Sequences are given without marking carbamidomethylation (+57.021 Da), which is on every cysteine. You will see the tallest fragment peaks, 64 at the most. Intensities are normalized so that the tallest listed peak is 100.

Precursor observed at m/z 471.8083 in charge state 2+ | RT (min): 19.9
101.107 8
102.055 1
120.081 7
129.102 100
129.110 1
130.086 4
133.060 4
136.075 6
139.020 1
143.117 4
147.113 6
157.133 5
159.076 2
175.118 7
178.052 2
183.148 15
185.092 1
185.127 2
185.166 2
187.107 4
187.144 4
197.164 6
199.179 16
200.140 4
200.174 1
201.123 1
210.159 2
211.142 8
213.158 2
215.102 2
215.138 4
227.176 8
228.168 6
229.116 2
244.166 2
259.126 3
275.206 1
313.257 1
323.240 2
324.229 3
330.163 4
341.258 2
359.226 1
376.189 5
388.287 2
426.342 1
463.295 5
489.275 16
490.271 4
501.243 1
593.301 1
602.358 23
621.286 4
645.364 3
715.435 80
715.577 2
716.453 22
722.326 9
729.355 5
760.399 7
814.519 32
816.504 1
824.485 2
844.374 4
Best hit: KVLLLNSR, high
Mods: none
Precursor mass error: -0.2 ppm
Intensity explained: 46%
Bonds covered: 6 of 7
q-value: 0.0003
Protein: Glyceraldehyde-3-phosphate dehydrogenase 2 (gapB, O34425)
Location: 71-78
Protein's organism: Bacillus subtilis
Assigned peaks: a1 (101.107), y1 (175.118), internal-VL-28 (185.166), internal-LL-28 (199.179), a2 (200.174), b2-18 (210.159), b2-17 (211.142), internal-VL (213.158), internal-LL (227.176), b2 (228.168), b5-18(2+) (275.206), a3 (313.257), b3-18 (323.240), b3-17 (324.229), b3 (341.258), y3 (376.189), precursor-17(2+) (463.295), y4 (489.275), y5 (602.358), y6 (715.435), y7 (814.519)

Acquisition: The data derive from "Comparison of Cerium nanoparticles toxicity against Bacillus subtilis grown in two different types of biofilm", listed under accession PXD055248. This sample is of Bacillus subtilis origin. The study compares the proteome of Bacillus subtilis grown in two biofilm modes, pellicle biofilm and swarming, and the bacterial response to cerium oxide and SiO2 nanoparticles at high and low concentrations in each mode. Shotgun proteomics was used to find differences linked to growth mode, such as sporulation, and to nanoparticle exposure, such as iron homeostasis. Cell pellets lysed in urea/CTAB buffer, proteins embedded in photopolymerised polyacrylamide plugs, reduced, alkylated, in-gel trypsin digestion; nanoLC C18 (nanoACQUITY) coupled to Q Exactive Plus, positive mode, top-10 data-dependent HCD. Experimental condition: strain: NCIB3610. The protease used was trypsin.